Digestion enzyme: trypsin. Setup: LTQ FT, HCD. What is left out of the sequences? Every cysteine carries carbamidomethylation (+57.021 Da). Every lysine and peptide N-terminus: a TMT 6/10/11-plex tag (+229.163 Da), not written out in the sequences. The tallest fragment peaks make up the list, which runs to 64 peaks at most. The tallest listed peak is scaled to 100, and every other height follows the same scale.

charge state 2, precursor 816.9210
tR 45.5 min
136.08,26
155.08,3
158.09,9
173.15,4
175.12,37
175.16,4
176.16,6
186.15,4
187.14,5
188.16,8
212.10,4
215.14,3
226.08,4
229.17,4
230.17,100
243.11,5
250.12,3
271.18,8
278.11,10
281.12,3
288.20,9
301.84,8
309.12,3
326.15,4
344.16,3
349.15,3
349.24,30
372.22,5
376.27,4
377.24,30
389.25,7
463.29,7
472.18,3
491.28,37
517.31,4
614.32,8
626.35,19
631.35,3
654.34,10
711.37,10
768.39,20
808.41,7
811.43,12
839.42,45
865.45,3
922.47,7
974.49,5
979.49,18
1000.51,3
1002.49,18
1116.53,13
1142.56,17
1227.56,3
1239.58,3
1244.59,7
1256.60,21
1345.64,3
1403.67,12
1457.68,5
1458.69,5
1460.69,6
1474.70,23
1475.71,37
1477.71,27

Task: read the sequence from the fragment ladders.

From precursor m/z 816.9210 and charge 2+, the neutral mass comes to 1631.827 Da.

y series, read from the C-terminus, starting from water plus a proton (19.018):
y1 175.12: +156.10 = R
y2 288.20: +113.08 = L/I
y3 389.25: +101.05 = T
y4 517.31: +128.06 = Q
y5 631.35: +114.04 = N
y7 865.45: +234.10 = possibly A + Y, or F + S, or H + P
y8 922.47: +57.02 = G
y9 979.49: +57.02 = G
y10 1142.56: +163.07 = Y
y11 1256.60: +114.04 = N
Last y ion to MH+: 376.23 = F with the terminal +229.16

b ions in order from the N-terminus, measured from a proton (1.007):
b1 377.24: +376.23 = F with the terminal +229.16
b2 491.28: +114.04 = N
b3 654.34: +163.06 = Y
b4 711.37: +57.03 = G
b5 768.39: +57.02 = G
b6 839.42: +71.03 = A
b7 1002.49: +163.07 = Y
b8 1116.53: +114.04 = N
b9 1244.59: +128.06 = Q
b10 1345.64: +101.05 = T
Spacing between the final b ion and MH+ minus water: 269.18 = possibly L/I + R

Peptide matched to the spectrum: FNYGGAYNQTIR, computed mass 1631.826 Da. Telling L from I takes more than these masses.

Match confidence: secure
Fragment ions: cleaved tag = 230.17 | b6 = 839.42 | y1 = 175.12 | b2 = 491.28 | b1 = 377.24 | a1 = 349.24 | imm Y = 136.08 | y11 = 1256.60 | b5 = 768.39 | a3 = 626.35 | y9 = 979.49 | b7 = 1002.49 | y10 = 1142.56 | b8 = 1116.53 | a6 = 811.43 | b4 = 711.37 | b3 = 654.34 | internal NY = 278.11 | y1-NH3 = 158.09 | y2 = 288.20 | y2-NH3 = 271.18 | y5-NH3 = 614.32 | y8 = 922.47 | b9 = 1244.59 | y3 = 389.25 | a2 = 463.29 | p-NH3^2+ = 808.41 | a7 = 974.49 | internal NQ = 243.11 | internal TI-CO = 187.14 | y3-NH3 = 372.22 | internal NQT-H2O = 326.15 | y4 = 517.31 | y11-NH3 = 1239.58 | internal TI = 215.14 | y7 = 865.45 | b10 = 1345.64 | internal NQT = 344.16 | internal AYN = 349.15 | y5 = 631.35 | b9-NH3 = 1227.56 | internal NY-CO = 250.12